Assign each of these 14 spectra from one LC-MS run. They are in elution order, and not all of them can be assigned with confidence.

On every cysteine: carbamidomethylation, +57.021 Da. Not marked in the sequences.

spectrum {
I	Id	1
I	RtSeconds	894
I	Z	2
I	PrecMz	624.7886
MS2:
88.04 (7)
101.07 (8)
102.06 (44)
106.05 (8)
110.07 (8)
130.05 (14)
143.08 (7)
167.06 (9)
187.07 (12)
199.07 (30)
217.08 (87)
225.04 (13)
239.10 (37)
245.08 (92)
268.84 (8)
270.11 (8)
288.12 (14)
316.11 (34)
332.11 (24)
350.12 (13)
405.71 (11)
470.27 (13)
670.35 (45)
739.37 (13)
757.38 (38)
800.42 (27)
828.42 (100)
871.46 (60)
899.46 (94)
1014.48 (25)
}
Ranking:
* ARLEAESAADES | almost certain
Mass error: -0.3 ppm; Protein: Large ribosomal subunit protein bL17 (rplQ, A1B053); Position in protein: 129-140; Measured neutral mass: 1247.563 Da
Fragment annotation: {"y1": 106.05, "y3": 350.12, "b4": 470.27, "b6": 670.35, "b7": 757.38, "b8": 828.42, "b9": 899.46, "b10": 1014.48, "y1-H2O": 88.04, "y2-H2O": 217.08, "y3-H2O": 332.11, "b7-H2O": 739.37, "b8-H2O(2+)": 405.71, "a8": 800.42, "a9": 871.46, "int. AA": 143.08, "int. AD": 187.07, "int. DE": 245.08, "int. AES-H2O": 270.11, "int. AES": 288.12, "int. ADE": 316.11, "imm(E)": 102.06}

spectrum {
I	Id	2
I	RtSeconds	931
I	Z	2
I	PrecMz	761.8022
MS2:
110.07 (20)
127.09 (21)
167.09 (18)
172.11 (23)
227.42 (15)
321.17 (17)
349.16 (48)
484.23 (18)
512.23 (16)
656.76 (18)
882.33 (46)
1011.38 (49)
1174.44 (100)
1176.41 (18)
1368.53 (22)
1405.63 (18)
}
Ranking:
* GPGHYECVCCGAR | highly likely
Mass error: -0.8 ppm; Protein: peptide-methionine (R)-S-oxide reductase (Pden_1893, A1B394); Position in protein: 41-53; Measured neutral mass: 1521.590 Da
Fragment annotation: {"y7": 882.33, "y8": 1011.38, "y9": 1174.44, "y11": 1368.53, "b4": 349.16, "b5": 512.23, "a2": 127.09, "a4": 321.17, "a5": 484.23, "imm(H)": 110.07}

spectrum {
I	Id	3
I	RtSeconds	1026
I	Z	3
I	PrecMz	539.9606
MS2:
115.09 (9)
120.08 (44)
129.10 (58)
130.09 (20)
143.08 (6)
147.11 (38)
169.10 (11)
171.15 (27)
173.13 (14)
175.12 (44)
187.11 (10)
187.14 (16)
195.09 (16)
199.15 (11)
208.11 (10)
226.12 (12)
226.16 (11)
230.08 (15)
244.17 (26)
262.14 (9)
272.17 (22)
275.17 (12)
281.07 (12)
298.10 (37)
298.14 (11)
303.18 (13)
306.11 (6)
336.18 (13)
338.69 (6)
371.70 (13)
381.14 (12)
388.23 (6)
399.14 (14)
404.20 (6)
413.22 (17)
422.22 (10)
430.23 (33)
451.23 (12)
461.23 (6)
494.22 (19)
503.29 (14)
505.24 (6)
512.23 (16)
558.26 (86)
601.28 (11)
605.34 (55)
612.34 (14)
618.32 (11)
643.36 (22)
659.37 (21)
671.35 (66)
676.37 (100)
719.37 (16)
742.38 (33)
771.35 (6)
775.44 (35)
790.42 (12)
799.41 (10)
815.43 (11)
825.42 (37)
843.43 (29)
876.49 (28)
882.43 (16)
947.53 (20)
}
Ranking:
* RSADAGIATVASTNKR | highly likely
Mass error: +0.3 ppm; Protein: Serine-type D-Ala-D-Ala carboxypeptidase (Pden_1757, A1B2W0); Position in protein: 203-218; Measured neutral mass: 1616.860 Da
Fragment annotation: {"y1": 175.12, "y5": 605.34, "y6": 676.37, "y6(2+)": 338.69, "y7": 775.44, "y7(2+)": 388.23, "y8": 876.49, "y9": 947.53, "b6": 558.26, "b7": 671.35, "b7(2+)": 336.18, "b8": 742.38, "b8(2+)": 371.70, "b9": 843.43, "b9(2+)": 422.22, "y8-NH3(2+)": 430.23, "b9-H2O": 825.42, "b9-H2O(2+)": 413.22}

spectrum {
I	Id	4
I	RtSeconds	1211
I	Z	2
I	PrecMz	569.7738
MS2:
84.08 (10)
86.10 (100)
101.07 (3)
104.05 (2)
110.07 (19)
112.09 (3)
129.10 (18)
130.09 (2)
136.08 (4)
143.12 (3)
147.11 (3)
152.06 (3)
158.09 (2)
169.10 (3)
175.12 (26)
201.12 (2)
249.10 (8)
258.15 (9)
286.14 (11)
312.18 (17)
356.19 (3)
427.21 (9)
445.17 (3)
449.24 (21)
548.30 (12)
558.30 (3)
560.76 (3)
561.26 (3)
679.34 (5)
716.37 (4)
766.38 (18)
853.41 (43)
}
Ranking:
* DGISSMVHHR | almost certain
Mass error: -1.6 ppm; Protein: XcbB/CpsF family capsular polysaccharide biosynthesis protein (Pden_5029, A1BC45); Position in protein: 111-120; Measured neutral mass: 1137.533 Da
Fragment annotation: {"y1": 175.12, "y2": 312.18, "y3": 449.24, "y4": 548.30, "y5": 679.34, "y6": 766.38, "y7": 853.41, "y7(2+)": 427.21, "b3": 286.14, "y1-NH3": 158.09, "a3": 258.15, "parent-NH3(2+)": 561.26, "int. IS": 201.12, "imm(L/I)": 86.10, "imm(M)": 104.05, "imm(H)": 110.07, "imm(R-NH3)": 112.09}

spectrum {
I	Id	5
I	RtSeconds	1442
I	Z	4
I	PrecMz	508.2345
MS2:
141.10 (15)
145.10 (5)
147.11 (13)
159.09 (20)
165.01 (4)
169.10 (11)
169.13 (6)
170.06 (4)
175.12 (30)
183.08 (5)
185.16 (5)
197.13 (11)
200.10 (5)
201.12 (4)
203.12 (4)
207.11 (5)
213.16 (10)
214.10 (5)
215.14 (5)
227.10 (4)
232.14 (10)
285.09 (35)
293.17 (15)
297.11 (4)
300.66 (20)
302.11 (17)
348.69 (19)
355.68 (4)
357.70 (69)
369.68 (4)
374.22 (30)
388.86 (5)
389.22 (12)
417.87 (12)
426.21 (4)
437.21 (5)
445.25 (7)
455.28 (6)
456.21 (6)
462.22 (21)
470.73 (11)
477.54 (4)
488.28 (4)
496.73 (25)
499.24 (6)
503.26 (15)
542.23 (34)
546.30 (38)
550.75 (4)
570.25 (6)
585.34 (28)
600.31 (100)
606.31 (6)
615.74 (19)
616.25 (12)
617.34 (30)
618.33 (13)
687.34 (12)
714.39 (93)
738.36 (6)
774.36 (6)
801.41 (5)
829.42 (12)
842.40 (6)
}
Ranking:
* SDRELHGQCM[+15.9949]ISPEAQR | almost certain
Mass error: -0.8 ppm; Protein: Aconitase (Pden_4567, A1BAT6); Position in protein: 199-215; Measured neutral mass: 2028.909 Da
Fragment annotation: {"y1": 175.12, "y3": 374.22, "y4": 503.26, "y5": 600.31, "y5(2+)": 300.66, "y6": 687.34, "b6": 738.36, "b6(2+)": 369.68, "b8(2+)": 462.22, "b9(2+)": 542.23, "b12(3+)": 477.54, "int. ELHG": 437.21}
Probably mixed in: WDPATAQAR, charge 2, m/z 508.25; its peaks: b2 302.11, y4 445.25, y5 546.30, y6 617.34, y7 714.39, y8 829.42

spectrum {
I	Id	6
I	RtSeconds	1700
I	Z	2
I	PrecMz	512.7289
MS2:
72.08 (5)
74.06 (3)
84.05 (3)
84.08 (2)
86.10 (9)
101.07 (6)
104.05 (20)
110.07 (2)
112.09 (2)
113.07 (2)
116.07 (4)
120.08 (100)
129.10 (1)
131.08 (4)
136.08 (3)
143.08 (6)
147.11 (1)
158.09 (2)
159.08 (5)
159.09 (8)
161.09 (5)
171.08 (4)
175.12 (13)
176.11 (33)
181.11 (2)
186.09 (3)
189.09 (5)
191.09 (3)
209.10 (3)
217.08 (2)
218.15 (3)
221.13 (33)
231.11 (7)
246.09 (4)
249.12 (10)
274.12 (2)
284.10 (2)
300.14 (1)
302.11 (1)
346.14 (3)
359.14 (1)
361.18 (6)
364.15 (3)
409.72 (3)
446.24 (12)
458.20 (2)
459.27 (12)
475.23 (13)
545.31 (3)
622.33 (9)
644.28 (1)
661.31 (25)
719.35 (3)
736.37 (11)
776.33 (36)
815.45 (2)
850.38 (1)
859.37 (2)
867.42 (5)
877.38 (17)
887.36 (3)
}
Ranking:
* FTDWNGER | almost certain
Mass error: +2.2 ppm; Protein: TonB-dependent receptor (Pden_2610, A1B5A3); Position in protein: 401-408; Measured neutral mass: 1023.443 Da
Fragment annotation: {"y1": 175.12, "y3": 361.18, "y4": 475.23, "y5": 661.31, "y6": 776.33, "y7": 877.38, "b2": 249.12, "b3": 364.15, "y1-NH3": 158.09, "y4-NH3": 458.20, "y5-NH3": 644.28, "y7-H2O": 859.37, "b2-H2O": 231.11, "b3-H2O": 346.14, "a2": 221.13, "int. TD-CO": 189.09, "int. TD": 217.08, "int. DW-CO": 274.12, "int. DW": 302.11, "imm(T)": 74.06, "imm(E-H2O)": 84.05, "imm(R-NH3)": 112.09, "imm(F)": 120.08, "imm(W)": 159.09}
Probably mixed in: ASMNYGLNR, charge 2, m/z 513.25; its peaks: b2 159.08, y4 459.27, y5 622.33, y6 736.37, y7 867.42

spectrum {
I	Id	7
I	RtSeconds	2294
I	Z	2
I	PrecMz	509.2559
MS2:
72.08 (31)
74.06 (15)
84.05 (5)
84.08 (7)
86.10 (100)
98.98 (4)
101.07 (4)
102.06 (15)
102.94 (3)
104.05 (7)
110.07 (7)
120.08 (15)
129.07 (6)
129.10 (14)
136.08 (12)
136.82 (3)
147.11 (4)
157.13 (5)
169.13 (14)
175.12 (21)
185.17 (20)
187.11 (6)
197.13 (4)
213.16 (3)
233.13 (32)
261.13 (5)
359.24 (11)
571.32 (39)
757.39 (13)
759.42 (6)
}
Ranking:
* M[+15.9949]IADPDIAR | almost certain
Mass error: +1.1 ppm; Protein: GCN5-related N-acetyltransferase (Pden_1981, A1B3H9); Position in protein: 1-9; Measured neutral mass: 1016.497 Da
Fragment annotation: {"y1": 175.12, "y3": 359.24, "y5": 571.32, "y7": 757.39, "b2": 261.13, "b2-CH4SO": 197.13, "a2": 233.13, "imm(L/I)": 86.10, "imm(M)": 104.05}

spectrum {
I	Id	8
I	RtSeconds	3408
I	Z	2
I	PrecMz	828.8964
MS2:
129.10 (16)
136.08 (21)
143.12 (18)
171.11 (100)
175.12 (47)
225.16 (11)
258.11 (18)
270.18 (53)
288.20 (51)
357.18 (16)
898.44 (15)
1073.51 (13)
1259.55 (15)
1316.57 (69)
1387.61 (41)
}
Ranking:
* VAVAGGGCSGFQYDIR | highly likely
Mass error: +3.4 ppm; Protein: Iron-sulfur cluster assembly accessory protein (Pden_0928, A1B0J5); Position in protein: 33-48; Measured neutral mass: 1655.778 Da
Fragment annotation: {"y1": 175.12, "y2": 288.20, "y7": 898.44, "y11": 1259.55, "y12": 1316.57, "y13": 1387.61, "b2": 171.11, "b3": 270.18, "a2": 143.12, "imm(Y)": 136.08}

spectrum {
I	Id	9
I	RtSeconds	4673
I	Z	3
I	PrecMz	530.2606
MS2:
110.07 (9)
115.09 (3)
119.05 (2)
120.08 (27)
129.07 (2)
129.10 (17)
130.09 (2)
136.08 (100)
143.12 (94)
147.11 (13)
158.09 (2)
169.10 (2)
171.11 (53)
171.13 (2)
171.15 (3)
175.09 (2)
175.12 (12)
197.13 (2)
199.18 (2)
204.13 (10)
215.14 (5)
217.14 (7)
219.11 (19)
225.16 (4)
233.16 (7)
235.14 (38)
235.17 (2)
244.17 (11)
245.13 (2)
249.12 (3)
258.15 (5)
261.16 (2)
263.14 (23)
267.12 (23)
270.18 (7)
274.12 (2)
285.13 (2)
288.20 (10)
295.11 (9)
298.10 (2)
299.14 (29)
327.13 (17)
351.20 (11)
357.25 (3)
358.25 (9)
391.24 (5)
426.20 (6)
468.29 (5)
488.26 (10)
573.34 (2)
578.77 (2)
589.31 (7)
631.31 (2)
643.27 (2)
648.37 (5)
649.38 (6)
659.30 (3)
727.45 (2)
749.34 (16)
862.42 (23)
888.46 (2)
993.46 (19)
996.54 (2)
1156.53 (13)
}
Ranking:
* AVVYYMLCTHFGK | almost certain
Mass error: +1.4 ppm; Protein: DUF2853 family protein (Pden_2684, A1B5H7); Position in protein: 96-108; Measured neutral mass: 1587.760 Da
Fragment annotation: {"y1": 147.11, "y2": 204.13, "y3": 351.20, "y4": 488.26, "y5": 589.31, "y6": 749.34, "y7": 862.42, "y8": 993.46, "y9": 1156.53, "y9(2+)": 578.77, "b2": 171.11, "b3": 270.18, "y1-H2O": 129.10, "y1-NH3": 130.09, "a2": 143.12, "int. ML-CO": 217.14, "int. VY-CO": 235.14, "int. ML": 245.13, "int. VY": 263.14, "int. YM-CO": 267.12, "int. LC": 274.12, "int. HF": 285.13, "int. YM": 295.11, "int. YY-CO": 299.14, "int. YY": 327.13, "int. VYY": 426.20, "imm(H)": 110.07, "imm(F)": 120.08, "imm(Y)": 136.08}

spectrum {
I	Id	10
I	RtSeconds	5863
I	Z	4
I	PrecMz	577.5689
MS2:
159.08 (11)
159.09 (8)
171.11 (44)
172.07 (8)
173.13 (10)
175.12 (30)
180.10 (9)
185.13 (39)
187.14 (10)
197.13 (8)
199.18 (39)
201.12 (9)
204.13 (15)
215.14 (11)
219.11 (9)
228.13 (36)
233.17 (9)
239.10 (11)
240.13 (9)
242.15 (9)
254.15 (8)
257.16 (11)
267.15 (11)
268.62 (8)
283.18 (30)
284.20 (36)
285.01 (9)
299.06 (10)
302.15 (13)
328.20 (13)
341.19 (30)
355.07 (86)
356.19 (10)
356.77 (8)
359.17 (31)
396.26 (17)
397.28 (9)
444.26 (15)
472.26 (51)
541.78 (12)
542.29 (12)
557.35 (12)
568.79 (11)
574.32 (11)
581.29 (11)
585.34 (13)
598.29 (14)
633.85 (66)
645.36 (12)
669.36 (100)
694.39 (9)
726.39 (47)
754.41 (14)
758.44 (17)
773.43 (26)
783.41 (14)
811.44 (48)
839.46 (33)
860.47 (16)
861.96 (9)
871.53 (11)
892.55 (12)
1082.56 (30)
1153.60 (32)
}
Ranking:
* IGLGMLTGGGLALANELKQEHGK | almost certain
Mass error: +2.1 ppm; Protein: Orotidine 5'-phosphate decarboxylase (pyrF, A1AY33); Position in protein: 37-59; Measured neutral mass: 2306.246 Da
Fragment annotation: {"y2": 204.13, "y3": 341.19, "y5": 598.29, "y6": 726.39, "y9": 1082.56, "y9(2+)": 541.78, "y10": 1153.60, "y11(2+)": 633.85, "y12(2+)": 669.36, "y14(2+)": 754.41, "y16(2+)": 811.44, "y17(2+)": 861.96, "b2": 171.11, "b3": 284.20, "b5": 472.26, "b6": 585.34, "y10-NH3(2+)": 568.79, "a5": 444.26, "a6": 557.35, "int. TG": 159.08, "int. GGG": 172.07, "int. LA": 185.13, "int. LT-CO": 187.14, "int. LT-H2O": 197.13, "int. LT": 215.14, "int. GLG": 228.13, "int. GLA": 242.15, "int. KQ": 257.16, "int. LGM": 302.15, "int. GLGM": 359.17, "y9(2+) isotope": 542.29}

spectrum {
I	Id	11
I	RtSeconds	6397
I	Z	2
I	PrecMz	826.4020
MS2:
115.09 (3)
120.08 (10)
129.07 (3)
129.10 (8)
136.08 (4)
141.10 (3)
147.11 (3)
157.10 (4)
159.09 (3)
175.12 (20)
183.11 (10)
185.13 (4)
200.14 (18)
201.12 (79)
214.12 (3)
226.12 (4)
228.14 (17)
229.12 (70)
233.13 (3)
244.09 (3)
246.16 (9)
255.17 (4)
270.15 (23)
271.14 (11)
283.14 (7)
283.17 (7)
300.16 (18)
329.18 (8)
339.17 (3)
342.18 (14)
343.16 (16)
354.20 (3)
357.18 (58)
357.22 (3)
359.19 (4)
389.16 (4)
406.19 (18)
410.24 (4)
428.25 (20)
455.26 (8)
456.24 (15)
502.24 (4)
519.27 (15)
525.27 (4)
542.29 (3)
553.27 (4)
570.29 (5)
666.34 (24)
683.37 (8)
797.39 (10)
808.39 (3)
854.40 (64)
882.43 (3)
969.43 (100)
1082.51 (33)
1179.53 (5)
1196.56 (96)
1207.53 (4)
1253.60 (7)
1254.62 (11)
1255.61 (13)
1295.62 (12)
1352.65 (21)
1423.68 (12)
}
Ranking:
* DIAGVNIDGMFLCAR | almost certain
Mass error: +2.2 ppm; Protein: Short-chain dehydrogenase/reductase SDR (Pden_2754, A1B5P4); Position in protein: 101-115; Measured neutral mass: 1650.789 Da
Fragment annotation: {"y1": 175.12, "y2": 246.16, "y3": 406.19, "y4": 519.27, "y5": 666.34, "y6": 797.39, "y7": 854.40, "y8": 969.43, "y9": 1082.51, "y10": 1196.56, "y11": 1295.62, "y12": 1352.65, "y13": 1423.68, "b2": 229.12, "b3": 300.16, "b4": 357.18, "b5": 456.24, "b6": 570.29, "b7": 683.37, "y3-NH3": 389.16, "y4-NH3": 502.24, "y10-NH3": 1179.53, "b4-H2O": 339.17, "b6-NH3": 553.27, "a2": 201.12, "a4": 329.18, "a5": 428.25, "a6": 542.29, "int. AG": 129.07, "int. GV-CO": 129.10, "int. GV": 157.10, "int. IA": 185.13, "int. NI-CO": 200.14, "int. VN": 214.12, "int. NI": 228.14, "int. GVN": 271.14, "int. AGVN": 342.18, "int. NID": 343.16, "imm(F)": 120.08}

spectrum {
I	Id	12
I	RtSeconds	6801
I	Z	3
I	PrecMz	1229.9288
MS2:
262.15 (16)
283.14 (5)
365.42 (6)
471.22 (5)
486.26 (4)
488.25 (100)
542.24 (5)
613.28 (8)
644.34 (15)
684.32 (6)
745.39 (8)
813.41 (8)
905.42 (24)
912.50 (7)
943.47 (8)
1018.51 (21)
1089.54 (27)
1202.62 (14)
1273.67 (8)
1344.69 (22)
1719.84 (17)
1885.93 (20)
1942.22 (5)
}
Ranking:
* ITDVAVMTVEGANDDISAPGQCVAALALCTGVPESR | highly likely
Mass error: +1.5 ppm; Protein: Polyhydroxyalkanoate depolymerase, intracellular (Pden_0957, A1B0M4); Position in protein: 344-379; Measured neutral mass: 3686.765 Da
Fragment annotation: {"y2": 262.15, "y4": 488.25, "y6": 644.34, "y7": 745.39, "y8": 905.42, "y9": 1018.51, "y10": 1089.54, "y11": 1202.62, "y12": 1273.67, "y13": 1344.69, "y18": 1885.93, "y18(2+)": 943.47, "y4-NH3": 471.22, "b8-H2O": 813.41, "b9-H2O": 912.50, "int. PGQ": 283.14, "int. PGQCV": 542.24, "int. PGQCVA": 613.28}

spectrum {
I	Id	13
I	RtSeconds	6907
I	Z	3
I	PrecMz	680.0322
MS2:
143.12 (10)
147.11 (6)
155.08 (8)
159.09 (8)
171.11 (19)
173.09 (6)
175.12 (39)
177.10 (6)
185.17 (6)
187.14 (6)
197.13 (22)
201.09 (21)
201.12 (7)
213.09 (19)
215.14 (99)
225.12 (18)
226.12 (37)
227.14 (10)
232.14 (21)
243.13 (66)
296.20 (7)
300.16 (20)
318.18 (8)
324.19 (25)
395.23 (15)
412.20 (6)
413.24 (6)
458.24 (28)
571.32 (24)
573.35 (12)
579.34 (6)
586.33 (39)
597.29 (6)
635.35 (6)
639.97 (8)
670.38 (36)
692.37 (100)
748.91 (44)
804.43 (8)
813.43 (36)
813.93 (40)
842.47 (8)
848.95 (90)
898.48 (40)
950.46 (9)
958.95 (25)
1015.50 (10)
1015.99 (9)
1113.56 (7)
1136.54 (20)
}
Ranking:
* ELVAEIPDIAEAVDRLER | highly likely
Mass error: +0.3 ppm; Protein: ATP phosphoribosyltransferase regulatory subunit (Pden_1924, A1B3C4); Position in protein: 251-268; Measured neutral mass: 2037.075 Da
Fragment annotation: {"y1": 175.12, "y4": 573.35, "y10(2+)": 586.33, "y12(2+)": 692.37, "y13(2+)": 748.91, "y14(2+)": 813.43, "y15(2+)": 848.95, "y16(2+)": 898.48, "b2": 243.13, "b4": 413.24, "y14-H2O(2+)": 804.43, "b2-H2O": 225.12, "b3-H2O": 324.19, "b4-H2O": 395.23, "a2": 215.14, "int. VA-CO": 143.12, "int. VA": 171.11, "int. AE-CO": 173.09, "int. AE": 201.09, "int. PD": 213.09, "int. VAE": 300.16, "y14(2+) isotope": 813.93}

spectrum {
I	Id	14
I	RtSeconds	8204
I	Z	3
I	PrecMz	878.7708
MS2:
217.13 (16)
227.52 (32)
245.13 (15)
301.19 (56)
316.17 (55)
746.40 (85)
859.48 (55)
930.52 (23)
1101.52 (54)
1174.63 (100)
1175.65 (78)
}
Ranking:
* LPDNVSFAEGAMVEPFAIGMQAALR | about even
Measured neutral mass: 2633.291 Da
Fragment annotation: {"y7": 746.40, "y8": 859.48, "y9": 930.52, "y11": 1174.63, "b11": 1101.52, "int. PF-CO": 217.13, "int. PF": 245.13, "int. PFA": 316.17}

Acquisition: In terms of species, the sample is from Paracoccus denitrificans PD1222. The sample: strain: PD1222; material: cells; time: mid-exponential phase; extract: SDS lysate, tryptic peptides (SP3). The digestion used trypsin. Instrument: Q Exactive.